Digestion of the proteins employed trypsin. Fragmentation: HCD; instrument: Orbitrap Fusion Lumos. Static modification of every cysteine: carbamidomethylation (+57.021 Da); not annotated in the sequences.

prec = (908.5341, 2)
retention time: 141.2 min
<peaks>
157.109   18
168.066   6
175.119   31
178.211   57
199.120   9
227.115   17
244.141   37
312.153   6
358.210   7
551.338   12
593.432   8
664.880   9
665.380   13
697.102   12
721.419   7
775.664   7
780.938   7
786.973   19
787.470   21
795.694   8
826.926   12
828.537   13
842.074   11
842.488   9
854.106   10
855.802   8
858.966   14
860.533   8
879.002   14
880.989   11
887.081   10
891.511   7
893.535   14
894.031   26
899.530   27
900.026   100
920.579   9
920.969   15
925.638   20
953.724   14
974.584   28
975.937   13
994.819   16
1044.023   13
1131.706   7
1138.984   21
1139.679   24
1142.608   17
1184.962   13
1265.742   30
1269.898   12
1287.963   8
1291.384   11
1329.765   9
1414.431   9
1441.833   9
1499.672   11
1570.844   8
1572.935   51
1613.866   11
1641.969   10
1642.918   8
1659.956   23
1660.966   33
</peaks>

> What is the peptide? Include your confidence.
1. RSPPLPVLNPWALLSR	99%

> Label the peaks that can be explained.
900.03 = precursor-NH3++, 1572.94 = y14, 244.14 = b2, 1660.97 = y15 M+1, 175.12 = y1, 1265.74 = y11, 974.58 = b9, 899.53 = precursor-H2O++, 1659.96 = y15, 787.47 = y14++ M+1, 786.97 = y14++, 157.11 = y1-H2O, 227.12 = b2-NH3, 665.38 = b12++ M+1, 551.34 = b5, 1641.97 = b15, 664.88 = b12++, 842.49 = y7, 1441.83 = b13, 1642.92 = y15-NH3, 860.53 = b8, 358.21 = y3-NH3, 721.42 = b13++

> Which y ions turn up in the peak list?
y1, y7, y11, y14 and y15.

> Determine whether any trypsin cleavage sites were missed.
Total missed: 1 (after R1).